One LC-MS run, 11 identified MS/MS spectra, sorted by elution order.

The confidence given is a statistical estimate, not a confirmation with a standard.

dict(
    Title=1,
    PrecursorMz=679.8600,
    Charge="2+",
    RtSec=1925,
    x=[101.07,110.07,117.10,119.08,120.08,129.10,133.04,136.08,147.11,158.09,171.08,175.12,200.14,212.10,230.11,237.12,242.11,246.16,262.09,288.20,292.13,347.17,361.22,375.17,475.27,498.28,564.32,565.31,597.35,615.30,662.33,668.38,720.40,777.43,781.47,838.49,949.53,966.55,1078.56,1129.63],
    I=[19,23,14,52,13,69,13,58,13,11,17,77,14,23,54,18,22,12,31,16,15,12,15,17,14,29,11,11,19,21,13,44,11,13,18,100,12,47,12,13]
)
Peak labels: [(175.12, "y1 +R"), (361.22, "y3 +SV"), (498.28, "y4 +H"), (597.35, "y5 +V"), (668.38, "y6 +A"), (781.47, "y7 +L"), (838.49, "y8 +G"), (966.55, "y9 +Q"), (1129.63, "y10 +Y"), (565.31, "y10++"), (230.11, "b3 +GAT"), (158.09, "y1-NH3"), (949.53, "y9-NH3"), (475.27, "y9-NH3++"), (212.10, "b3-H2O"), (375.17, "b4-H2O"), (101.07, "a2"), (292.13, "internal YQ"), (110.07, "imm H"), (136.08, "imm Y")]
Assignment: GATYQGLAVHSVR
Assignment confidence: 99%

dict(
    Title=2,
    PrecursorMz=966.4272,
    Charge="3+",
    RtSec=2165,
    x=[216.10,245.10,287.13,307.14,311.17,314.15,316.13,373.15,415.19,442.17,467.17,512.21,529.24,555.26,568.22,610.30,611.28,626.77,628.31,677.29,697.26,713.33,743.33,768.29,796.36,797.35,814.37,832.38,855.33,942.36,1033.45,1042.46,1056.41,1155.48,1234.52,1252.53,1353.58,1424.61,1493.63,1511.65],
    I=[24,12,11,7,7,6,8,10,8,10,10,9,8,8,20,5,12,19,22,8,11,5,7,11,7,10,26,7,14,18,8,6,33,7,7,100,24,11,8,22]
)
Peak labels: [(307.14, "y2 +C[+57.0215]K"), (467.17, "y3 +C[+57.0215]"), (568.22, "y4 +T"), (697.26, "y5 +E"), (855.33, "y7 +SA"), (942.36, "y8 +S"), (1056.41, "y9 +N"), (1155.48, "y10 +V"), (1252.53, "y11 +P"), (626.77, "y11++"), (1353.58, "y12 +T"), (677.29, "y12++"), (1424.61, "y13 +A"), (1511.65, "y14 +S"), (1042.46, "y20++"), (216.10, "b2 +SQ"), (287.13, "b3 +A"), (415.19, "b4 +Q"), (529.24, "b5 +N"), (628.31, "b6 +V"), (743.33, "b7 +D"), (814.37, "b8 +A"), (1234.52, "y11-H2O"), (1493.63, "y14-H2O"), (1033.45, "y20-H2O++"), (512.21, "b5-NH3"), (610.30, "b6-H2O"), (611.28, "b6-NH3"), (796.36, "b8-H2O"), (797.35, "b8-NH3"), (245.10, "internal PM[+15.9949]"), (311.17, "internal PVN"), (314.15, "internal AQN"), (316.13, "internal APM[+15.9949]"), (373.15, "internal PM[+15.9949]AG")]
Assignment: SQAQNVDAPM[+15.9949]AGSISATPVNSSAETC[+57.0215]C[+57.0215]K
Assignment confidence: 99%

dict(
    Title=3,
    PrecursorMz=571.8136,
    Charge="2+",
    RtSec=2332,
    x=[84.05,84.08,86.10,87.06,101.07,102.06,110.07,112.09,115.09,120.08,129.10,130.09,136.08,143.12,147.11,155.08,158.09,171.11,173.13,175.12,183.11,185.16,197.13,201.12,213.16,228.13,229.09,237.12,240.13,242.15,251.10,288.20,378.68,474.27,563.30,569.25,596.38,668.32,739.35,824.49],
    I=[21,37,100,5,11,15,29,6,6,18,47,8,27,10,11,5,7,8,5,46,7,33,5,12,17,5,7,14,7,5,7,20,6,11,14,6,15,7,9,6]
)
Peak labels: [(175.12, "y1 +R"), (288.20, "y2 +L"), (378.68, "b5++"), (158.09, "y1-NH3"), (563.30, "precursor-NH3++"), (84.05, "imm E-H2O"), (86.10, "imm L/I"), (102.06, "imm E"), (110.07, "imm H"), (112.09, "imm R-NH3"), (120.08, "imm F")]
Assignment: RFWEHVLR
Assignment confidence: 90%

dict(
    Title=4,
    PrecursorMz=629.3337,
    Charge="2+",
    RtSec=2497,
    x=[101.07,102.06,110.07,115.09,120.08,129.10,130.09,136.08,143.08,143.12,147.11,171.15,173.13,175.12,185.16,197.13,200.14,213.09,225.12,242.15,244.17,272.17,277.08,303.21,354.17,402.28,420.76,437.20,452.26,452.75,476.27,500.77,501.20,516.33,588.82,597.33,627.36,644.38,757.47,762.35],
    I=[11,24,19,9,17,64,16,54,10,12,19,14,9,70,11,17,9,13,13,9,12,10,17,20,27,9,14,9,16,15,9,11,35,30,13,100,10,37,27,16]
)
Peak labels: [(175.12, "y1 +R"), (303.21, "y2 +K"), (402.28, "y3 +V"), (516.33, "y4 +N"), (644.38, "y5 +Q"), (757.47, "y6 +L"), (452.75, "y7++ +M[+15.9949]"), (225.12, "b2 +[-17.0265]-QL"), (354.17, "b3 +E"), (501.20, "b4 +M[+15.9949]"), (627.36, "y5-NH3"), (420.76, "y7-CH4SO++"), (437.20, "b4-CH4SO"), (197.13, "a2"), (597.33, "precursor-CH4SO++"), (101.07, "imm Q"), (102.06, "imm E")]
Assignment: [-17.0265]-QLEM[+15.9949]LQNVKR
Assignment confidence: 99%

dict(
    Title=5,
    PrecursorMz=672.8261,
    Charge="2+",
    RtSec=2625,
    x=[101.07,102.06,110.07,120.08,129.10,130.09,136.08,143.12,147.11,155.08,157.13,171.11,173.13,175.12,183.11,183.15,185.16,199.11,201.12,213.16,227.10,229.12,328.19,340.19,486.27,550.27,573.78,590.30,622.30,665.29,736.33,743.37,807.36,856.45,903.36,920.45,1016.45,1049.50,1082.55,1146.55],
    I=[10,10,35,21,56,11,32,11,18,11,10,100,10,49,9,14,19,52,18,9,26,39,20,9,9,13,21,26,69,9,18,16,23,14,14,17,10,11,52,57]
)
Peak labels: [(175.12, "y1 +R"), (550.27, "y4 +LM[+15.9949]D"), (665.29, "y5 +D"), (736.33, "y6 +A"), (807.36, "y7 +A"), (920.45, "y8 +L"), (1049.50, "y9 +E"), (1146.55, "y10 +P"), (573.78, "y10++"), (622.30, "y11++ +P"), (199.11, "b2 +TP"), (486.27, "y4-CH4SO"), (743.37, "y7-CH4SO"), (856.45, "y8-CH4SO"), (1082.55, "y10-CH4SO"), (590.30, "y11-CH4SO++"), (171.11, "a2"), (201.12, "internal DL-CO"), (227.10, "internal PE"), (229.12, "internal DL"), (340.19, "internal PEL"), (102.06, "imm E")]
Assignment: TPPELAADLM[+15.9949]DR
Assignment confidence: 99%

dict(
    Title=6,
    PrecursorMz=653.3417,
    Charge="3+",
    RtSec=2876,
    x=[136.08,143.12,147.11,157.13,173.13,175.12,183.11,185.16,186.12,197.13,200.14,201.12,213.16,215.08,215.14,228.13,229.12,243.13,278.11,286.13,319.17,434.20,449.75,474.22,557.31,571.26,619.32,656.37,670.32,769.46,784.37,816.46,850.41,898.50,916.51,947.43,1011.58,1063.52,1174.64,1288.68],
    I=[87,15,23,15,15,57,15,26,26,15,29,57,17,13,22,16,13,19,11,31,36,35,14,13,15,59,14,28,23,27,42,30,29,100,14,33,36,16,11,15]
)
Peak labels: [(175.12, "y1 +R"), (319.17, "y3 +SG"), (434.20, "y4 +D"), (571.26, "y5 +H"), (286.13, "y5++"), (670.32, "y6 +V"), (784.37, "y7 +N"), (947.43, "y8 +Y"), (474.22, "y8++"), (557.31, "b5"), (656.37, "b6 +V"), (769.46, "b7 +L"), (898.50, "b8 +E"), (449.75, "b8++"), (1011.58, "b9 +I"), (1174.64, "b10 +Y"), (1288.68, "b11 +N"), (185.16, "internal VL-CO"), (201.12, "internal EV-CO"), (213.16, "internal VL"), (215.14, "internal IE-CO"), (229.12, "internal EV"), (243.13, "internal IE"), (278.11, "internal YN"), (136.08, "imm Y")]
Assignment: TGRIEVLEIYNVHDSGR
Assignment confidence: 99%

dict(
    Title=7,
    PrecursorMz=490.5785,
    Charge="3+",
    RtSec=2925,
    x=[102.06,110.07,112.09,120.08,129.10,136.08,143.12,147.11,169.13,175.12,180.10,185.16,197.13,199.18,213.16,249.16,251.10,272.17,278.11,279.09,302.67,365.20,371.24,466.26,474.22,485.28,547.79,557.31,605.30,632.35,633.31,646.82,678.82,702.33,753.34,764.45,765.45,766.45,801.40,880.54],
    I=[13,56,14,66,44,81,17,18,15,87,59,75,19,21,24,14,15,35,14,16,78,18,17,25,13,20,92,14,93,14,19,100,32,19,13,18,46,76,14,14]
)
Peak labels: [(175.12, "y1 +R"), (302.67, "y4++ +IC[+57.0215]R"), (466.26, "y7++ +LVD"), (547.79, "y8++ +Y"), (605.30, "y9++ +D"), (678.82, "y10++ +M[+15.9949]"), (474.22, "y3-NH3"), (702.33, "y5-NH3"), (801.40, "y6-NH3"), (646.82, "y10-CH4SO++"), (197.13, "b2-CH4SO"), (112.09, "imm R-NH3"), (136.08, "imm Y")]
Assignment: IM[+15.9949]DYLVDIC[+57.0215]RR
Assignment confidence: 99%

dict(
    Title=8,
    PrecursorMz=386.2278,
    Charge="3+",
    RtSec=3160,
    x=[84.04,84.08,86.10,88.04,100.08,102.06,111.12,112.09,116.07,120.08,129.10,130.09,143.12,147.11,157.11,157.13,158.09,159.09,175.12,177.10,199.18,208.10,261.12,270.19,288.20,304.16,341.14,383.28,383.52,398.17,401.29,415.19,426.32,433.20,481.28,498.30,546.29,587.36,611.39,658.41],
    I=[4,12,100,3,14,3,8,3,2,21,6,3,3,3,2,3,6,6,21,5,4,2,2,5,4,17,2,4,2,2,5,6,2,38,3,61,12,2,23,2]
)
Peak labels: [(175.12, "y1 +R"), (304.16, "y2 +E"), (433.20, "y3 +E"), (546.29, "y4 +I"), (270.19, "b2 +RL"), (383.28, "b3 +L"), (498.30, "b4 +D"), (611.39, "b5 +L"), (157.11, "y1-H2O"), (158.09, "y1-NH3"), (415.19, "y3-H2O"), (208.10, "y3-H2O++"), (481.28, "b4-NH3"), (84.04, "imm E-H2O"), (86.10, "imm L/I"), (88.04, "imm D"), (102.06, "imm E"), (112.09, "imm R-NH3")]
Assignment: RLLDLIEER
Assignment confidence: 99%

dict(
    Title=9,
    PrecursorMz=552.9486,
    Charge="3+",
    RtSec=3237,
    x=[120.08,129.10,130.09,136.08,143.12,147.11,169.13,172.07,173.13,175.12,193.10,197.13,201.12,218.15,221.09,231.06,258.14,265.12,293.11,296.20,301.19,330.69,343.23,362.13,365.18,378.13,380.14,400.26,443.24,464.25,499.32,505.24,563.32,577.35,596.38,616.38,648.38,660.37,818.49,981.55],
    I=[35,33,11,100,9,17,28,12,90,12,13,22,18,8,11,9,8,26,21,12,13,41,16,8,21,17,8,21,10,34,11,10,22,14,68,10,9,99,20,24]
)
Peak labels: [(147.11, "y1 +K"), (218.15, "y2 +A"), (365.18, "y3 +M[+15.9949]"), (464.25, "y4 +V"), (563.32, "y5 +V"), (660.37, "y6 +P"), (330.69, "y6++"), (293.11, "b2 +YE"), (380.14, "b3 +S"), (129.10, "y1-H2O"), (130.09, "y1-NH3"), (201.12, "y2-NH3"), (301.19, "y3-CH4SO"), (400.26, "y4-CH4SO"), (499.32, "y5-CH4SO"), (596.38, "y6-CH4SO"), (362.13, "b3-H2O"), (265.12, "a2"), (169.13, "internal PV-CO"), (172.07, "internal GN"), (193.10, "internal GY-CO"), (197.13, "internal PV"), (221.09, "internal GY"), (258.14, "internal SLG"), (296.20, "internal PVV"), (136.08, "imm Y")]
Assignment: YESLGYGNLPVVM[+15.9949]AK
Assignment confidence: 99%

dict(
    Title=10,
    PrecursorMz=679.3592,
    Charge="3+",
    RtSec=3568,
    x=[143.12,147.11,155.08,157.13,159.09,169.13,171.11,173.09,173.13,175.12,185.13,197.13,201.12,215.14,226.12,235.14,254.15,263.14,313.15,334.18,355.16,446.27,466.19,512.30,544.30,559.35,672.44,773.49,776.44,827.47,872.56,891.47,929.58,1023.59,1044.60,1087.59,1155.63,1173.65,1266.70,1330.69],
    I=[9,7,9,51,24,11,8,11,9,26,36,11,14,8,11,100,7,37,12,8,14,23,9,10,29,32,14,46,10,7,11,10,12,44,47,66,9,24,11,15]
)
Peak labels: [(175.12, "y1 +R"), (776.44, "y6"), (891.47, "y7 +D"), (1087.59, "y9 +PV"), (544.30, "y9++"), (1330.69, "y11 +GW"), (263.14, "b2 +YV"), (334.18, "b3 +A"), (827.47, "y7-CH4SO"), (1023.59, "y9-CH4SO"), (512.30, "y9-CH4SO++"), (1266.70, "y11-CH4SO"), (235.14, "a2"), (159.09, "imm W")]
Assignment: YVATASIGWPVDLM[+15.9949]NKVR
Assignment confidence: 90%

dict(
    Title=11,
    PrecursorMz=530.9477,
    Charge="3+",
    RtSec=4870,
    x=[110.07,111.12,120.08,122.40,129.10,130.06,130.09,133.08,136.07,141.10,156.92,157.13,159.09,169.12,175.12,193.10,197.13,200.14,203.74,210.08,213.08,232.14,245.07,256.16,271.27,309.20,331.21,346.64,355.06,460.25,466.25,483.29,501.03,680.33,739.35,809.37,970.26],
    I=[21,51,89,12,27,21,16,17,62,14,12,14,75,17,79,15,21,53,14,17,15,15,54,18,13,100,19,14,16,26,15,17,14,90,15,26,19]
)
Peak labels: [(175.12, "y1 +R"), (232.14, "y2 +G"), (331.21, "y3 +V"), (460.25, "y4 +E"), (680.33, "y6 +GY"), (809.37, "y7 +E"), (483.29, "b5"), (466.25, "b5-NH3"), (200.14, "a2"), (256.16, "internal LAA"), (136.07, "imm Y"), (159.09, "imm W")]
Assignment: NILAAIWEGYEVGR
Assignment confidence: 99%

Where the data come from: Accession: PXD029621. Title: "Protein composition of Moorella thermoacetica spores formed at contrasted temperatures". Biological source: Moorella thermoacetica ATCC 39073. Sample details: strain: ATCC 39073; material: spores; treatment: sporulation at 55 °C; medium: meat liver agar; extract: total spore protein extract. Proteins were digested with trypsin. The fragmentation method was HCD, and the measurements were made on Exactive Plus.